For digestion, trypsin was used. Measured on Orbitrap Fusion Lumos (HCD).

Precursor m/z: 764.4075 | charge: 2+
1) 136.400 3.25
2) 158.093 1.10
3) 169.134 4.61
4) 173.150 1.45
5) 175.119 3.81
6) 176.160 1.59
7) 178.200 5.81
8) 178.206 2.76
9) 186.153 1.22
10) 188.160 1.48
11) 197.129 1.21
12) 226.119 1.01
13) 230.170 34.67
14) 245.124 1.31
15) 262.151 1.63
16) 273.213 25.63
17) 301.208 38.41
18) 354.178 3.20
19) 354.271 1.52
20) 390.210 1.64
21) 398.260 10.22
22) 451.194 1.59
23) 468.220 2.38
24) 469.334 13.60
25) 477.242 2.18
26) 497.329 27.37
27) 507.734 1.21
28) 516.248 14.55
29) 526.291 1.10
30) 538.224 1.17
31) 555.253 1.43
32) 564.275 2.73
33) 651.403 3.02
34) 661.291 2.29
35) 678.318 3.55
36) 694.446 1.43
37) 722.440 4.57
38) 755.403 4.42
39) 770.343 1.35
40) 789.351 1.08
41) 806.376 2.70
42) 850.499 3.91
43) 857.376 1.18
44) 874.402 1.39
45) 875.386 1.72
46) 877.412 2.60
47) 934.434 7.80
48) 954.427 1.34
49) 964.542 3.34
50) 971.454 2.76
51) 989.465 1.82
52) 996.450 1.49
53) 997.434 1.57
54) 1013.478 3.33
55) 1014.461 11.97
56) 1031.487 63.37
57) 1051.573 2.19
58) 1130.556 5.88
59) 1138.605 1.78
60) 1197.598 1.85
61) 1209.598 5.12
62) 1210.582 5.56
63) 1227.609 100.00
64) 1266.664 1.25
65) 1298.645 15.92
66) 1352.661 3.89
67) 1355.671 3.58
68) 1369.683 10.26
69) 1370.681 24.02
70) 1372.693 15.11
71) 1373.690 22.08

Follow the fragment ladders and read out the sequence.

For precursor m/z 764.4075 and charge 2+: neutral mass 1526.800 Da.

Starting from water plus a proton (19.018), the y series reads from the C-terminus:
y1 175.119: +156.101 = R
y2 262.151: +87.032 = S
y3 390.210: +128.059 = Q
y4 477.242: +87.032 = S
y5 564.275: +87.033 = S
y6 678.318: +114.043 = N
y7 806.376: +128.058 = Q
y8 877.412: +71.036 = A
y9 934.434: +57.022 = G
y10 1031.487: +97.053 = P
y11 1130.556: +99.069 = V
y12 1227.609: +97.053 = P
Beyond the last y ion, up to the whole peptide (MH+): 300.20 = A with the terminal +229.16

Here is the b series, read from the N-terminus and starting from a proton (1.007):
b1 301.208: +300.201 = A with the terminal +229.16
b2 398.260: +97.052 = P
b3 497.329: +99.069 = V
b5 651.403: +154.074 = tentatively G + P, order unknown
b6 722.440: +71.037 = A
b7 850.499: +128.059 = Q
b8 964.542: +114.043 = N
b9 1051.573: +87.031 = S
b10 1138.605: +87.032 = S
b11 1266.664: +128.059 = Q
Gap from the last b ion to MH+ - H2O: 243.13 = tentatively R + S, order unknown

We match the spectrum to (+229.16)-APVPGAQNSSQSR, calculated mass 1526.800 Da.

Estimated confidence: high, 99%
Matched peaks: 158.09 = y1-NH3 | 169.13 = int. PV-CO | 175.12 = y1 | 197.13 = int. PV | 226.12 = int. PGA | 230.17 = tag ion | 245.12 = y2-NH3 | 262.15 = y2 | 273.21 = a1 | 301.21 = b1 | 354.18 = int. PGAQ | 390.21 = y3 | 398.26 = b2 | 468.22 = int. PGAQN | 469.33 = a3 | 477.24 = y4 | 497.33 = b3 | 507.73 = y10-NH3++ | 516.25 = y10++ | 555.25 = int. PGAQNS | 564.28 = y5 | 651.40 = b5 | 661.29 = y6-NH3 | 678.32 = y6 | 694.45 = a6 | 722.44 = b6 | 755.40 = parent-H2O++ | 789.35 = y7-NH3 | 806.38 = y7 | 850.50 = b7 | 877.41 = y8 | 934.43 = y9 | 964.54 = b8 | 1013.48 = y10-H2O | 1014.46 = y10-NH3 | 1031.49 = y10 | 1051.57 = b9 | 1130.56 = y11 | 1138.61 = b10 | 1209.60 = y12-H2O | 1210.58 = y12-NH3 | 1227.61 = y12 | 1266.66 = b11